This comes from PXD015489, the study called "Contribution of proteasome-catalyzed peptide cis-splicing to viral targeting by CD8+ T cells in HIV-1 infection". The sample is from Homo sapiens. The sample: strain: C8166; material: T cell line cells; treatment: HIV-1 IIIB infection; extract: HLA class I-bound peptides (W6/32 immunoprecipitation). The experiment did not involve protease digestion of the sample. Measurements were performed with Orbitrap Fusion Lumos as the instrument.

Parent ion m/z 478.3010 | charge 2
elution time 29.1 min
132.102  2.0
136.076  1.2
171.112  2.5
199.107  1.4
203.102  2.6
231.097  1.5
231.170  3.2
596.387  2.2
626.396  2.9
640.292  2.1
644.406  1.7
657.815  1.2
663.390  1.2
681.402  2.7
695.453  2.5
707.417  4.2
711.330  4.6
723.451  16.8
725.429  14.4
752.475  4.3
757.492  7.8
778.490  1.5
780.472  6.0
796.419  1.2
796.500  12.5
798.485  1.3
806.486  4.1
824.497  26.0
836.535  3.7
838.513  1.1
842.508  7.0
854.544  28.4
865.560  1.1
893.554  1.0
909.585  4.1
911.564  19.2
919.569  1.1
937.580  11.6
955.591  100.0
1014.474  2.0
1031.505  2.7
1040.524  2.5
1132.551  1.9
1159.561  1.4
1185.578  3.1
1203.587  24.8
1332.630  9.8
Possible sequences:
1) TPLRKEVL - very high, 99%
Modified residues: none
Formula: C43H78N12O12
Taxon: Homo sapiens
Residues the ladder does not order: R4-K5
Ion assignments:
132.10,y1
171.11,a2
199.11,b2
231.17,y2
596.39,b5
626.40,y5-H2O
644.41,y5
707.42,b6-H2O
723.45,internal PLRKEV
725.43,b6
757.49,y6
796.50,a7
806.49,b7-H2O
824.50,b7
836.54,y7-H2O
854.54,y7
955.59,precursor